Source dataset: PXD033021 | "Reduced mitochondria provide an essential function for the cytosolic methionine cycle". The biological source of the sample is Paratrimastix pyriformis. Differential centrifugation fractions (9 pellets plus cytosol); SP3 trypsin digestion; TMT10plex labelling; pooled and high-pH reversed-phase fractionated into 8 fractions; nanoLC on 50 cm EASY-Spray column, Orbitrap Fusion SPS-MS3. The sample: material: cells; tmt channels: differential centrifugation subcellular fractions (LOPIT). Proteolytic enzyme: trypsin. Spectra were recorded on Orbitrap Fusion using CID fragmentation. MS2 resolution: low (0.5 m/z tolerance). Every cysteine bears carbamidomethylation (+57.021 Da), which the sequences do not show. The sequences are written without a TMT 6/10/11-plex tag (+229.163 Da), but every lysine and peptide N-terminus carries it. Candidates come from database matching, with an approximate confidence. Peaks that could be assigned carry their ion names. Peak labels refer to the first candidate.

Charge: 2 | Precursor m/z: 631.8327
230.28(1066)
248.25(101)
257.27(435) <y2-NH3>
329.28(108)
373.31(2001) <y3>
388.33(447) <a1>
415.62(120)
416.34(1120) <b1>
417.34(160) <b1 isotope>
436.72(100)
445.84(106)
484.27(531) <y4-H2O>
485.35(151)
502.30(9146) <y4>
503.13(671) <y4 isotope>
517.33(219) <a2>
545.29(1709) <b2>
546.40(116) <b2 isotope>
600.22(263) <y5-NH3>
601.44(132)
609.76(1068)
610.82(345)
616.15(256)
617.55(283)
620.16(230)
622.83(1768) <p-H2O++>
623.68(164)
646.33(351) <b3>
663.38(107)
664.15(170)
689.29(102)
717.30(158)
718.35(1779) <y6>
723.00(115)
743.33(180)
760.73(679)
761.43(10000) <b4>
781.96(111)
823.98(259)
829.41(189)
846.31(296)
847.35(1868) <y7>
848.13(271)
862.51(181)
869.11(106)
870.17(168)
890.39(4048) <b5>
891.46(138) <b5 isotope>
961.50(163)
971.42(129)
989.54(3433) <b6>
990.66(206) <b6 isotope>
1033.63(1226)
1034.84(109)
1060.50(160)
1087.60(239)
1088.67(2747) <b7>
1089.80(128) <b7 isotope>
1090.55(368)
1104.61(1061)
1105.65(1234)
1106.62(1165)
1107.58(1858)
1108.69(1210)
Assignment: WETDEVVR, 0.99
Error: +0.2 ppm
Share of listed intensity explained: 73%
Bond coverage: 7 of 7
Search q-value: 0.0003
Source protein: Alpha-1,4 glucan phosphorylase (PAPYR_3115, A0ABQ8UUU0)
Protein positions: 275-282
Organism: Paratrimastix pyriformis
Residues the ladder does not order: none